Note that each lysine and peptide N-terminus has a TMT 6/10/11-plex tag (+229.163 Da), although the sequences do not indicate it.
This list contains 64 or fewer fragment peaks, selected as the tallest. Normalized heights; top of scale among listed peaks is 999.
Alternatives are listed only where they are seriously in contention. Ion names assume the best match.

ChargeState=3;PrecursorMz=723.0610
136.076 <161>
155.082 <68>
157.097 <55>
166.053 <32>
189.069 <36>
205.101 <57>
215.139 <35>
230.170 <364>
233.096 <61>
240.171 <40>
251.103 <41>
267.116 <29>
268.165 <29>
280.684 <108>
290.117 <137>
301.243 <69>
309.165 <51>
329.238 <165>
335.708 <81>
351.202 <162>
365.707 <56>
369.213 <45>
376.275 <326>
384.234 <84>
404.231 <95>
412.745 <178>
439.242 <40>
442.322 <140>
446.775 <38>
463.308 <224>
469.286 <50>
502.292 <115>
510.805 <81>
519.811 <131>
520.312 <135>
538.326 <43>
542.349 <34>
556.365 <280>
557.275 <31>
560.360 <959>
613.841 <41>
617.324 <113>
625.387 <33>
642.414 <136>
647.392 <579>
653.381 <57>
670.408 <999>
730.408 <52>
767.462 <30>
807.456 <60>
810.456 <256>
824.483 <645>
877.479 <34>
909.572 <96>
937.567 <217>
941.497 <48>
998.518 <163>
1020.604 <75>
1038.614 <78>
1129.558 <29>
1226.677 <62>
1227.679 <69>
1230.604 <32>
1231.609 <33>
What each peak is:
Y immonium	136.076
int. PG	155.082
int. MG	189.069
int. TM-28	205.101
int. IT	215.139
whole tag	230.170
int. TM	233.096
int. YS	251.103
int. PGI	268.165
y(3)^2+	280.684
int. TMG	290.117
a(1)	301.243
b(1)	329.238
int. PGIT	369.213
y(1)	376.275
b(2)	442.322
y(2)	463.308
y(3)-18	542.349
b(3)	556.365
int. PGITMG	557.275
y(3)	560.360
a(4)	642.414
y(4)	647.392
b(4)-17	653.381
b(4)	670.408
b(5)	767.462
b(6)-17	807.456
y(5)	810.456
b(6)	824.483
a(7)	909.572
b(7)	937.567
y(6)	941.497
y(7)	998.518
b(8)-18	1020.604
b(8)	1038.614
y(8)	1129.558
b(10)	1226.677
b(10) 13C	1227.679
y(9)	1230.604
y(9) 13C	1231.609
Best hit: VINNPGITMGMYSPSK
P(correct): 0.99
Formula: C90[13C]8H161N21[15N]2O27S2 | Theoretical neutral mass: 2166.1583 Da | Mass error: +1.3 ppm | Protein: RH17287p (Dmel\CG9360, Q9VYU9) | Species: Drosophila melanogaster | Neutral mass: 2166.161 Da | Order taken from the database: none

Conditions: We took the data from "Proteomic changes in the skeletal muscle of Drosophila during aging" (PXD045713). The sample analysed here came from Drosophila melanogaster. Cleaved with trypsin. Spectra were acquired by HCD fragmentation; the instrument was Orbitrap Fusion.